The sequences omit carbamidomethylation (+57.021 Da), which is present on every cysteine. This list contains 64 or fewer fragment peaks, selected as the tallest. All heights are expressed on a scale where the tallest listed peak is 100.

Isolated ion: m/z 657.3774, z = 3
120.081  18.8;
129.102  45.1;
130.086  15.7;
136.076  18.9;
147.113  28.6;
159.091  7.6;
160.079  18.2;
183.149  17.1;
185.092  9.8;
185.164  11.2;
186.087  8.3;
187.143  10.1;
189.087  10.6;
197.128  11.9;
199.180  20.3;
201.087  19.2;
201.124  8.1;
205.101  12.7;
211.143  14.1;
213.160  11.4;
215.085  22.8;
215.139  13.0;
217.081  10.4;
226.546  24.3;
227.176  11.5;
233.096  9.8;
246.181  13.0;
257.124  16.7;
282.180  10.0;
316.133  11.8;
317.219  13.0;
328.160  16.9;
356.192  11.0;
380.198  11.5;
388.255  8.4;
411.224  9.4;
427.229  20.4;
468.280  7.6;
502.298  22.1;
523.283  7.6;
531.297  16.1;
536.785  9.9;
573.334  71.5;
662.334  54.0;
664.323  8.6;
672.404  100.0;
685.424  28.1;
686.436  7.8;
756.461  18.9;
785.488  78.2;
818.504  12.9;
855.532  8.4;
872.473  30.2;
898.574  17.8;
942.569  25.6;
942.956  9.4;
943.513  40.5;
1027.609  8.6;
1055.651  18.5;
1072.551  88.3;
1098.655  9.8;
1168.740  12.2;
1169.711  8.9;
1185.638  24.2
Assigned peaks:
- 129.102: y1-H2O
- 130.086: y1-NH3
- 147.113: y1
- 183.149: int PI-CO
- 185.164: int LV-CO
- 186.087: int AN
- 187.143: int TI-CO
- 197.128: int TI-H2O
- 199.180: int IL-CO
- 201.087: int AE
- 211.143: int PI
- 213.160: int LV
- 215.139: int TI
- 227.176: int IL
- 246.181: y2
- 257.124: int ANA
- 282.180: int PIA
- 317.219: y3
- 328.160: int ANAA
- 356.192: int VANA
- 380.198: b7 2+
- 388.255: y4
- 411.224: int PIAE
- 502.298: y5
- 531.297: b5
- 536.785: b10 2+
- 573.334: y6
- 662.334: b6
- 672.404: y7
- 785.488: y8
- 872.473: b8
- 898.574: y9
- 943.513: b9
- 1027.609: y10
- 1072.551: b10
- 1098.655: y11
- 1185.638: b11
Possible peptides:
  KTIGMMPIAEILVANAAVK: 99%
Calculated mass: 1969.1104 Da
Mass error: -0.0 ppm
Explained intensity: 71%
Bond coverage: 14 of 18
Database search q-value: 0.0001
Organism: Fervidobacterium pennivorans
Order not fixed by the main ion series: K1-M5

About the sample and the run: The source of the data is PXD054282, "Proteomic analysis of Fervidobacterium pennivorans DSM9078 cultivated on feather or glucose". Species of origin: Fervidobacterium pennivorans DSM 9078. The study asks which enzymes the thermophilic anaerobe Fervidobacterium pennivorans DSM 9078 uses to degrade chicken feather keratin. Cells were grown with feather or glucose as the sole carbon source, and both the cellular proteome and the exoproteome were analysed by label-free shotgun proteomics. Sample details: strain: DSM 9078; genome: CP003260. The protein sample was treated with trypsin for digestion. MS instrument: Orbitrap Exploris 480.